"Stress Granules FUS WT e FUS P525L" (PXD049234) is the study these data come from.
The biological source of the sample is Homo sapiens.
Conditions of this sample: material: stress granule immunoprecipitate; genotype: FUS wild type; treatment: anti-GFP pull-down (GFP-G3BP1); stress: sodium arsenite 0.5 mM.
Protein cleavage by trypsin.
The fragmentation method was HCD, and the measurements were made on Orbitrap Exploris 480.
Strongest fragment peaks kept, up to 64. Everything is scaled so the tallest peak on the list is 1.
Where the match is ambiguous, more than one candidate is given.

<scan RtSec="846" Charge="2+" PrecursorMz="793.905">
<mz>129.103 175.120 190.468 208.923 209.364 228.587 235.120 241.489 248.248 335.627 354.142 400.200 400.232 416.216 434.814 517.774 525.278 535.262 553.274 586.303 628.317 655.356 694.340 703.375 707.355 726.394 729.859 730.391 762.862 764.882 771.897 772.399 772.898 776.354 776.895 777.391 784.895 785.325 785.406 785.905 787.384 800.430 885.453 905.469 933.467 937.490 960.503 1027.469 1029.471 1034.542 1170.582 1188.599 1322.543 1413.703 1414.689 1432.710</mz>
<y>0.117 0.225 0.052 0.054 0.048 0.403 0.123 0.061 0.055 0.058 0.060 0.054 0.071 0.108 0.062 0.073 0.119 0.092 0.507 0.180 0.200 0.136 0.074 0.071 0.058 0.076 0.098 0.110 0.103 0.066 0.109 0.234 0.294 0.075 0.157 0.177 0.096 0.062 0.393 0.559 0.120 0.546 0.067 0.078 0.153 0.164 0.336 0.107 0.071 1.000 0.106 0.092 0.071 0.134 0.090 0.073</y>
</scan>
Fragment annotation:
175.120	y1 +R
703.375	y7
800.430	y8 +P
937.490	y9 +H
1034.542	y10 +P
517.774	y10^2
586.303	y11^2 +H
694.340	y13^2 +TD
729.859	y14^2 +A
416.216	b4
553.274	b5 +H
787.384	b7 +PH
400.232	y4-H2O
535.262	b5-H2O
525.278	a5
784.895	precursor-H2O^2
235.120	internal HP
354.142	internal TDH
Candidates, best first:
#1 KATDHPHPSTPATAR, 99%
Modified residues: none
Monoisotopic mass: 1585.7961 Da
Explained intensity: 42%
Cleavages seen: 8 of 14
From protein: Citron Rho-interacting kinase (CIT, O14578)
Protein positions: 1297-1311
Organism: Homo sapiens
Stretches of unproven order: T3-D4, S9-A14